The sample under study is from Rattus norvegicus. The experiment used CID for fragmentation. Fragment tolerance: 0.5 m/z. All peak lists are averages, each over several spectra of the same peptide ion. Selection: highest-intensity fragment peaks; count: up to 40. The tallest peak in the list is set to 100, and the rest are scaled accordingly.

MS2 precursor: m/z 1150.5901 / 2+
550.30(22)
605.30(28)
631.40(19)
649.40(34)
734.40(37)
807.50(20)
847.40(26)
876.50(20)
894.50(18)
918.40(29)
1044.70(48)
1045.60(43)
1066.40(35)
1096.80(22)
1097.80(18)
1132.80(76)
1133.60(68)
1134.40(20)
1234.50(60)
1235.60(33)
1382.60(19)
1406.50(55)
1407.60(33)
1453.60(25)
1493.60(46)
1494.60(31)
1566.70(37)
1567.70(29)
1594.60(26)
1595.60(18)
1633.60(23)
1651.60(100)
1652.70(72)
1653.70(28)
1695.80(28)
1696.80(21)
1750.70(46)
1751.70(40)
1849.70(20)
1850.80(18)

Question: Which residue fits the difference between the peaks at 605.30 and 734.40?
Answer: Observed difference: 129.10. Matching residue: glutamate (E). Residue mass: 129.04.

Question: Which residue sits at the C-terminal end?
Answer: K = lysine.

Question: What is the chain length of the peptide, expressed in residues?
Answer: It contains 24 residues.

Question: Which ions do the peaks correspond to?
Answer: y6 (605.30) | y7 +E (734.40) | y8 +I (847.40) | y9 +A (918.40) | y13 (1234.50) | y15 +GD (1406.50) | y16 +S (1493.60) | y17 +T (1594.60) | y18 +G (1651.60) | y19 +V (1750.70) | y20 +V (1849.70) | b5 (550.30) | b6 +V (649.40) | b8 +GT (807.50) | b9 +S (894.50) | b11 +GD (1066.40) | b15 (1382.60) | b16 +A (1453.60) | b17 +I (1566.70) | b18 +E (1695.80) | y18-H2O (1633.60) | b6-H2O (631.40) | b9-H2O (876.50) | y13 M+1 (1235.60) | y15 M+1 (1407.60) | y16 M+1 (1494.60) | b17 M+1 (1567.70) | y17 M+1 (1595.60) | y18 M+1 (1652.70) | b18 M+1 (1696.80) | y19 M+1 (1751.70) | y20 M+1 (1850.80)

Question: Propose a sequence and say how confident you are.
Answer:
1) HVTIVVGTSGDTGSAAIESVQGSK (confidence 0.99)

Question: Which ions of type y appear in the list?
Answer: y6, y7, y8, y9, y13, y15, y16, y17, y18, y19 and y20.

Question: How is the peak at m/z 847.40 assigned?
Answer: Peak m/z 847.40 -> y8: the last 8 residues (IESVQGSK), charge 1+.